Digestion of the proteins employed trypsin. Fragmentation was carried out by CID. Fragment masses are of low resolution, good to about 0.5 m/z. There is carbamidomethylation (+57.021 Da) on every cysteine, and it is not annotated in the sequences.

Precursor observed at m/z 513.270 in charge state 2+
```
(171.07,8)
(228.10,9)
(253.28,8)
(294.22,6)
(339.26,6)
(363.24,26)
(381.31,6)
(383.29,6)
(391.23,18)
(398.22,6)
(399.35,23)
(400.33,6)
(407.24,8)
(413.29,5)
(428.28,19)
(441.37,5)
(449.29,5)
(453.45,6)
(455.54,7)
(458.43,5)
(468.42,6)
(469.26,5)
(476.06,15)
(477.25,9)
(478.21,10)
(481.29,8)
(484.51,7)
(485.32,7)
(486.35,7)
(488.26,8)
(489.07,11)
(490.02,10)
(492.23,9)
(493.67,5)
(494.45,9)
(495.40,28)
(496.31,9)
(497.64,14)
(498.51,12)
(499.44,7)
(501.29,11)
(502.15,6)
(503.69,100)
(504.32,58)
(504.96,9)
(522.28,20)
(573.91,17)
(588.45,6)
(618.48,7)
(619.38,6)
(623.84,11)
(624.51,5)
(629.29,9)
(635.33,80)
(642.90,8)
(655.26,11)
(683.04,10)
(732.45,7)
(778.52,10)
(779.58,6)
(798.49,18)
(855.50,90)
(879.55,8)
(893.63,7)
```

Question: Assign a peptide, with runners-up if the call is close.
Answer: GLGYIDIM(ox)K 0.99

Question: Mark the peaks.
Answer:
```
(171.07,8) b2
(228.10,9) b3
(253.28,8) n/a
(294.22,6) y2
(339.26,6) n/a
(363.24,26) a4
(381.31,6) n/a
(383.29,6) n/a
(391.23,18) b4
(398.22,6) n/a
(399.35,23) n/a
(400.33,6) n/a
(407.24,8) y3
(413.29,5) n/a
(428.28,19) y7++
(441.37,5) n/a
(449.29,5) n/a
(453.45,6) n/a
(455.54,7) n/a
(458.43,5) n/a
(468.42,6) n/a
(469.26,5) n/a
(476.06,15) n/a
(477.25,9) n/a
(478.21,10) n/a
(481.29,8) n/a
(484.51,7) n/a
(485.32,7) n/a
(486.35,7) n/a
(488.26,8) n/a
(489.07,11) n/a
(490.02,10) n/a
(492.23,9) n/a
(493.67,5) n/a
(494.45,9) n/a
(495.40,28) n/a
(496.31,9) n/a
(497.64,14) n/a
(498.51,12) n/a
(499.44,7) n/a
(501.29,11) n/a
(502.15,6) n/a
(503.69,100) n/a
(504.32,58) n/a
(504.96,9) n/a
(522.28,20) y4
(573.91,17) n/a
(588.45,6) n/a
(618.48,7) n/a
(619.38,6) b6
(623.84,11) n/a
(624.51,5) n/a
(629.29,9) n/a
(635.33,80) y5
(642.90,8) n/a
(655.26,11) n/a
(683.04,10) n/a
(732.45,7) b7
(778.52,10) n/a
(779.58,6) n/a
(798.49,18) y6
(855.50,90) y7
(879.55,8) b8
(893.63,7) n/a
```

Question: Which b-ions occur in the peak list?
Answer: b2, b3, b4, b6, b7 and b8.

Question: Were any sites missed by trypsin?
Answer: No, none.

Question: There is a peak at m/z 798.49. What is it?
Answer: The signal at m/z 798.49 corresponds to y6, namely the last 6 residues (YIDIMK), charge 1+.